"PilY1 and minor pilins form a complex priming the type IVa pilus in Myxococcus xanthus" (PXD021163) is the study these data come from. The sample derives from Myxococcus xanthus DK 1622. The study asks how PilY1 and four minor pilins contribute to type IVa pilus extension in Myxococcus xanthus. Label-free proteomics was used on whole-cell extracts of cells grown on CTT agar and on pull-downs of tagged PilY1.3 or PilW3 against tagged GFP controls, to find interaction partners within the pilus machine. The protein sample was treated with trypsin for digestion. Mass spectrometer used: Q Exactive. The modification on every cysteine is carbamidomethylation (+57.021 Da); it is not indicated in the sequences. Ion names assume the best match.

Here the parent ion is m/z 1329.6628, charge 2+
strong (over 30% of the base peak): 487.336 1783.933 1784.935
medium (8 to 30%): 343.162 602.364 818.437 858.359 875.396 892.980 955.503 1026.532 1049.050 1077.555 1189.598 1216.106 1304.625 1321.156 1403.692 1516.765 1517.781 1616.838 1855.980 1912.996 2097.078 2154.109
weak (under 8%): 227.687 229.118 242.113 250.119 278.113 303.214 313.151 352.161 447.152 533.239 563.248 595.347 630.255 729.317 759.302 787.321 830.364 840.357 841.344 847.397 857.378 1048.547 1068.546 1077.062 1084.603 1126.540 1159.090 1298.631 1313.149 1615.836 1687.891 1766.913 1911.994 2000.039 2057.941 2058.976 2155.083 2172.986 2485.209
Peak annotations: 303.214 is y2, 487.336 is y4, 602.364 is y5, 818.437 is y7, 955.503 is y8, 1026.532 is y9, 1189.598 is y10, 1304.625 is y11, 1403.692 is y12, 1516.765 is y13, 1615.836 is y14, 1783.933 is y16, 1911.994 is y18, 1048.547 is y20^2+, 1077.062 is y21^2+, 229.118 is b2, 343.162 is b3, 563.248 is b5, 875.396 is b9, 1766.913 is y16-NH3, 1068.546 is y21-NH3^2+, 729.317 is b7-H2O, 787.321 is b8-NH3, 857.378 is b9-H2O, 858.359 is b9-NH3, 847.397 is a9, 1321.156 is parent-NH3^2+, 242.113 is internal GPS, 250.119 is internal NY-CO, 278.113 is internal NY, 313.151 is internal PSGA, 595.347 is internal PAVLVD, 1517.781 is y13 M+1, 1616.838 is y14 M+1
Peptide call: VENYGPSGAPAVLVDYAHTDDALKR
Reliability: 99%
Calculated mass: 2657.3085 Da
Precursor mass error: +0.9 ppm
Bond coverage: 17 of 24
Protein match: UDP-N-acetylmuramoyl-L-alanyl-D-glutamate--2,6-diaminopimelate ligase (murE, Q1D0S5)
Taxon: Myxococcus xanthus
Neutral mass: 2657.311 Da
Order not fixed by the main ion series: V1-E2, P6-S7, G8-A9, P10-A11, T19-D20, A22-L23, K24-R25